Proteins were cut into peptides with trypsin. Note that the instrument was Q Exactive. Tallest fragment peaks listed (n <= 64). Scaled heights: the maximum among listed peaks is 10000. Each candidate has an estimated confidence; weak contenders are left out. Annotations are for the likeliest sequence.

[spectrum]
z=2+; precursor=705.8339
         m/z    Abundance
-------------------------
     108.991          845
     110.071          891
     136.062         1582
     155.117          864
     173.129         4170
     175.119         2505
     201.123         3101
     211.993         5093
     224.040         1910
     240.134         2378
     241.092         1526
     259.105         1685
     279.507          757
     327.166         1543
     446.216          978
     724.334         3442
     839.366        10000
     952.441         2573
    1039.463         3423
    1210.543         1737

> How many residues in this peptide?
13 residues in total.

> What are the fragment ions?
839.366	y7
173.129	a2
724.334	y6
201.123	b2
952.441	y8
175.119	y1
240.134	b3-H2O
1210.543	y11
259.105	SGN internal
241.092	SGN-H2O internal

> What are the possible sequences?
1. LSGNSIDTNNGYR | near certain, 99%

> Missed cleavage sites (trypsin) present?
No, none.

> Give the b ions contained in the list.
b2.

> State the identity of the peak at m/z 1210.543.
The peak at m/z 1210.543 is assigned to y11, which represents the last 11 residues (GNSIDTNNGYR), charge 1+.